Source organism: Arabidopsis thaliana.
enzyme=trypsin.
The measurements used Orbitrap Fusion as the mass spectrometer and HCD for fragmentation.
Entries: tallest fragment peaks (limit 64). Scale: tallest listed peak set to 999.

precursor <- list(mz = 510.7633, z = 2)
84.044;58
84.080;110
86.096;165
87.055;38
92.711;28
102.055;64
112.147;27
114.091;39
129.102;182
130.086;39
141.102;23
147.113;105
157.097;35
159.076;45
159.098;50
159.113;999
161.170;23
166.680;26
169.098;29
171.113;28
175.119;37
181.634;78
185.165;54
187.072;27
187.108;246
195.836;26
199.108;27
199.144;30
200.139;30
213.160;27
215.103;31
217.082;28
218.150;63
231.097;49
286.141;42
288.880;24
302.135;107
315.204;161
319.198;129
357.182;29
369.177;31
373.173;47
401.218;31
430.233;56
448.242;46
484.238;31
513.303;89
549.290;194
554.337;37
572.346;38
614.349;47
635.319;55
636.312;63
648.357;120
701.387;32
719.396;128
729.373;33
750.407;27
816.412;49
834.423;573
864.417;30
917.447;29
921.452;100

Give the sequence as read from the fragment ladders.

At charge 2+, a precursor m/z of 510.7633 gives a neutral mass of 1019.512 Da.

Take water plus a proton (19.018) as the start and read the y series from the C-terminus:
y1 147.113: +128.095 = K
y2 218.150: +71.037 = A
y3 319.198: +101.048 = T
y4 448.242: +129.044 = E
y5 549.290: +101.048 = T
y6 648.357: +99.067 = V
y7 719.396: +71.039 = A
y8 834.423: +115.027 = D
Delta (MH+ - last y): 186.10 = a mass that would fit W, or S + V

b series from the N-terminal end, starting value H+ (1.007):
b2 187.108: +186.101 = a mass that would fit S + V
b3 302.135: +115.027 = D
b4 373.173: +71.038 = A

So far the sequence reads [gap 186.101]DAVTETAK, with masses in place of the unread parts.

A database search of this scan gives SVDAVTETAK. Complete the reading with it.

- SV: calculated 186.100, observed 186.101
Calculated mass 1019.514 Da; observed 1019.512 Da.

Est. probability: 99%
Fragment annotation: [(159.113, "a(2)"), (834.423, "y(8)"), (187.108, "b(2)"), (549.290, "y(5)"), (129.102, "y(1)-H2O"), (319.198, "y(3)"), (719.396, "y(7)"), (648.357, "y(6)"), (84.080, "Imm-K-NH3"), (302.135, "b(3)"), (147.113, "y(1)"), (102.055, "Imm-E"), (218.150, "y(2)"), (84.044, "Imm-E-H2O"), (430.233, "y(4)-H2O"), (231.097, "int. TE"), (816.412, "y(8)-H2O"), (373.173, "b(4)"), (448.242, "y(4)"), (159.076, "int. DA-CO"), (286.141, "int. VDA"), (130.086, "y(1)-NH3"), (701.387, "y(7)-H2O"), (215.103, "int. VD"), (200.139, "y(2)-H2O"), (169.098, "b(2)-H2O"), (171.113, "int. AV"), (187.072, "int. DA")]